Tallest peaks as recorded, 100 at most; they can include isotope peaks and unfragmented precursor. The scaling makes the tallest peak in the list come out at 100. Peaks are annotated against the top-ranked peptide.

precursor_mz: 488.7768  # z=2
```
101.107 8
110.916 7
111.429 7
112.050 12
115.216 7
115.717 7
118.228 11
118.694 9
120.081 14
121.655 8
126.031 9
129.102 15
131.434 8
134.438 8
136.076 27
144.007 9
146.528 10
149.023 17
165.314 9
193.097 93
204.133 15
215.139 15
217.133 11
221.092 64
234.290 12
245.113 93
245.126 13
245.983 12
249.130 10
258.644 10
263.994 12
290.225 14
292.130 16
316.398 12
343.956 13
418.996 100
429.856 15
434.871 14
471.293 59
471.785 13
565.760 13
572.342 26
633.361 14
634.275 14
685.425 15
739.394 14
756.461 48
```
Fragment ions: 204.133 -> y2, 471.293 -> y5, 572.342 -> y6, 685.425 -> y7, 756.461 -> y8, 221.092 -> b2, 292.130 -> b3, 129.102 -> y1-H2O, 193.097 -> a2, 101.107 -> imm. K, 136.076 -> imm. Y
First choice: GYALTPGLGK (almost certain)
Mods: none
Formula: C45H73N11O13
Mass error: +0.1 ppm
Intensity explained: 40%
Cleavages seen: 5 of 9
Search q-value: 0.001

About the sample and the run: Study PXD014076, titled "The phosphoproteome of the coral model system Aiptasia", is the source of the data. In terms of species, the sample is from Exaiptasia diaphana. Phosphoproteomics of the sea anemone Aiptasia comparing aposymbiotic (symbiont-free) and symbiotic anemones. The digest was prepared with trypsin. Note that fragments of known charge are reported as if singly charged.